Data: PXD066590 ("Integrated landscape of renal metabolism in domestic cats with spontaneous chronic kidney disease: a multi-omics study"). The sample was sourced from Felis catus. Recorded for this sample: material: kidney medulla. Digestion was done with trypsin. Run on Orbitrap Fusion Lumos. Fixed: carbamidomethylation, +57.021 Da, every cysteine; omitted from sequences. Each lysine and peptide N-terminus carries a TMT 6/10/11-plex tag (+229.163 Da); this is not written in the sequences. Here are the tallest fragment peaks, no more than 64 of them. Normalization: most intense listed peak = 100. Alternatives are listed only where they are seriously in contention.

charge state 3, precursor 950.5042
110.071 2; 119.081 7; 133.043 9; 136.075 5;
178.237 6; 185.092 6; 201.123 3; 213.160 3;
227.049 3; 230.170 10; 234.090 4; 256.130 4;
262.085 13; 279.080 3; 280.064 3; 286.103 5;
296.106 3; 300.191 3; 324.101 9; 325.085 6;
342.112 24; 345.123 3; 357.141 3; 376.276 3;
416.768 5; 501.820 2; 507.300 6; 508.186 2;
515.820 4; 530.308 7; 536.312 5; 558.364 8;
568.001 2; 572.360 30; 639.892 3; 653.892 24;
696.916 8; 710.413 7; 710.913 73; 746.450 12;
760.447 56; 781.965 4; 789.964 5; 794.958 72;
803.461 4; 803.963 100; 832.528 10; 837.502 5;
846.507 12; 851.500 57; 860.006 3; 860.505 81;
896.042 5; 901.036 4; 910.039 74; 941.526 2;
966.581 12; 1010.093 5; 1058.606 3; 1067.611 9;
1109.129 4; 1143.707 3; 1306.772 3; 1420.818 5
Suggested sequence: STGKPTLYNVSLVLSDTATTCY (prob. 0.99)
Elemental formula: C120[13C]8H207N27[15N]2O41S
Bonds covered: 13 of 21
Protein: Ig-like domain-containing protein (A0ABI7X151)
Species: Felis catus
Identified fragments: C(cam) immonium (133.04) | Y immonium (136.08) | internal SL (201.12) | internal LV (213.16) | whole tag (230.17) | internal TC-CO (234.09) | internal TC (262.09) | internal VSL (300.19) | y2-H2O (324.10) | y2 (342.11) | b4++ (416.77) | b6-NH3++ (507.30) | b6++ (515.82) | b7++ (572.36) | b8++ (653.89) | b9++ (710.91) | b10++ (760.45) | b11-H2O++ (794.96) | b11++ (803.96) | b4 (832.53) | b12-H2O++ (851.50) | b12++ (860.51) | b13-H2O++ (901.04) | b13++ (910.04) | b14++ (966.58) | b15++ (1010.09) | b16-H2O++ (1058.61) | b16++ (1067.61) | b17-H2O++ (1109.13) | b7 (1143.71) | b8 (1306.77) | b9 (1420.82)